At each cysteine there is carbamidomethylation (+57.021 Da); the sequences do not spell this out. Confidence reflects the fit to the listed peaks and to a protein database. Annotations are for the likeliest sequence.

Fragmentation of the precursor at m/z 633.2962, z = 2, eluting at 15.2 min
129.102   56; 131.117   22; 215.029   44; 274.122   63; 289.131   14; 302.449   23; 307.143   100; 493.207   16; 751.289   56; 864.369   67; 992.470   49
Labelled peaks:
129.10,y1-H2O
274.12,b2
289.13,y2-H2O
307.14,y2
493.21,y4
751.29,y6
864.37,y7
992.47,y8
Rank 1: LCKIEEADCK (prob. 99%)
Modifications: only the fixed ones; Formula: C51H88N14O19S2; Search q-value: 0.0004; Protein: Complement component C6 (C6, P13671); Order taken from the database: L1-C2, A7-D8, C9-K10

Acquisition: Organism(s): Homo sapiens. Recorded for this sample: material: depleted plasma; time: baseline; treatment: none (pre-treatment); clinical group: axial spondyloarthritis, non-responder. Protein digestion was performed with trypsin. What were the spectra measured on? Q Exactive HF.